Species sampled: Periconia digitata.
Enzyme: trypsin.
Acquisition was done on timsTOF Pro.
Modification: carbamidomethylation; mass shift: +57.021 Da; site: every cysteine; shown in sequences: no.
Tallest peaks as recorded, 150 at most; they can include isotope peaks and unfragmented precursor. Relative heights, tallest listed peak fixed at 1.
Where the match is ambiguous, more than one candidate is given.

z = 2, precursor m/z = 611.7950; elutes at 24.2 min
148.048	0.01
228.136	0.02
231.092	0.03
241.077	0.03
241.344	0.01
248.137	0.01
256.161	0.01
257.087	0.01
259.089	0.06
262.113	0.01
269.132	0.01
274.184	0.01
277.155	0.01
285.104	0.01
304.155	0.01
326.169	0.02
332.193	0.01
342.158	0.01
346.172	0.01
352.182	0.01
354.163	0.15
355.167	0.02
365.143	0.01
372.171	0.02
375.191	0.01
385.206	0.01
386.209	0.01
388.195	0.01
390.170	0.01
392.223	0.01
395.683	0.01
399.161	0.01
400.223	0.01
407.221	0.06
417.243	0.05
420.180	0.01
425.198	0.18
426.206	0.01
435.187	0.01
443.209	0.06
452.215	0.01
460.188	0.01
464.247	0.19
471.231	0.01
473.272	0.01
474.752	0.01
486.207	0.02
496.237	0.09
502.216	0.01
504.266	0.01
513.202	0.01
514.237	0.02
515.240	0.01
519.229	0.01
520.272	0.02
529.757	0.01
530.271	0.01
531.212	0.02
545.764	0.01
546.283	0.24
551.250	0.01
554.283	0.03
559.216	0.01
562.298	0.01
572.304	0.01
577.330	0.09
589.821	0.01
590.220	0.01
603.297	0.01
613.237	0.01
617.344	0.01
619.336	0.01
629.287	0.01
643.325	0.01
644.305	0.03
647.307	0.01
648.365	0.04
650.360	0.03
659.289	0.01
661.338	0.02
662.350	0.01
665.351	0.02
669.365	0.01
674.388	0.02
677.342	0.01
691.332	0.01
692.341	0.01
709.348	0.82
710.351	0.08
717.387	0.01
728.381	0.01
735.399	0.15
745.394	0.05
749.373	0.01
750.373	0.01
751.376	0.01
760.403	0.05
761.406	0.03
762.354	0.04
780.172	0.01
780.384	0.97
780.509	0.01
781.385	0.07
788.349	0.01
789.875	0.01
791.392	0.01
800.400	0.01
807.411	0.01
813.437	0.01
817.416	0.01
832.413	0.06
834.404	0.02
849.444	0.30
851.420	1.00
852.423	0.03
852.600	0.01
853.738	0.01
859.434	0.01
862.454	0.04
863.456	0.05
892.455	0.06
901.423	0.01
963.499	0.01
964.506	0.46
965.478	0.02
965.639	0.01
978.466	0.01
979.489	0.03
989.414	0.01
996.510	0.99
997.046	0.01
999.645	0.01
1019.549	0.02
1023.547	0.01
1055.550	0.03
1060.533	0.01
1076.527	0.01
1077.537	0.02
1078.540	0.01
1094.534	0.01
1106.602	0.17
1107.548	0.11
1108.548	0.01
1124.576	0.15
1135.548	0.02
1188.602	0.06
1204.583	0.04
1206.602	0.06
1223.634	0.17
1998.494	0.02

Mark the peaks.
y2	304.155
y3	417.243
y4	546.283
y5	709.348
y6	780.384
y7	851.420
y8	964.506
b2	259.089
b3	372.171
b4	443.209
y3-NH3	400.223
y5-H2O	691.332
y5-H2O++	346.172
y7-NH3	834.404
y9-NH3	1076.527
b2-H2O	241.077
b3-H2O	354.163
b4-H2O	425.198
b5-H2O	496.237
b6-H2O	659.289
b7-H2O	788.349
b8-H2O	901.423
a2	231.092
internal ELAA	385.206
internal AAYE	435.187
b3-H2O isotope	355.167
y5 isotope	710.351
y6 isotope	781.385
y7 isotope	852.423

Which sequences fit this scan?
EELAAYELER (very strong, 99%)
Apparently also in the isolation window: VQFNSALGPYK, 2+, precursor 612.32. Ions: y4 464.247, y5 577.330, b6 647.307, y6 648.365, y7 735.399, b8 817.416, y8 849.444, y9 996.510